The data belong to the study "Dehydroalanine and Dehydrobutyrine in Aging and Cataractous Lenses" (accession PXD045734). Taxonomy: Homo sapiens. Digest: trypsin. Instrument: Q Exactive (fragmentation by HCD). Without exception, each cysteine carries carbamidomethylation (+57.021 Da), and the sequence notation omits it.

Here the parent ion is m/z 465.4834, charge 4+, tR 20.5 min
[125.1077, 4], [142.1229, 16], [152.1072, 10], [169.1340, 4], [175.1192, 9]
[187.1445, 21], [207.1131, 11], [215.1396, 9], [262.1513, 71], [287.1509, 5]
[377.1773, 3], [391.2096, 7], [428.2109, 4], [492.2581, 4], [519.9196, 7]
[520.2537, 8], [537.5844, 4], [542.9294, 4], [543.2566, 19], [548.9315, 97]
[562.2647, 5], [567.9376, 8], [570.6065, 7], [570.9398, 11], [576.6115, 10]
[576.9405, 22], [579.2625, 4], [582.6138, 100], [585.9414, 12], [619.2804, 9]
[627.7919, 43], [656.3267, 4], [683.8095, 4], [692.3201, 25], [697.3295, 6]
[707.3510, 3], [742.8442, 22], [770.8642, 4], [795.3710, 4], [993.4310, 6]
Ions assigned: {"175.1192": "y1 +R", "262.1513": "y2 +S", "377.1773": "y3 +D", "428.2109": "y7^2", "579.2625": "y10^2 +AAC", "627.7919": "y11^2 +P", "519.9196": "y13^3 +FR", "548.9315": "y14^3 +S", "582.6138": "y15^3 +T", "215.1396": "b2 +LT", "619.2804": "y11-17^2", "697.3295": "y12-17^2", "770.8642": "y13-17^2", "187.1445": "a2", "391.2096": "internal SFR", "492.2581": "internal TSFR", "520.2537": "y13^3 M+1"}
Best candidate: LTSFRPAACANHRDSR
Assignment confidence: 99%
Modified residues: only the fixed ones; Molecular formula: C76H123N29O24S; Monoisotopic mass: 1857.9016 Da; Precursor error: +1.5 ppm; Backbone bonds with an ion: 9 of 15; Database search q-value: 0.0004; Protein's organism: Homo sapiens; Residues whose order the peaks leave open: F4-R5, A7-C9, A10-R13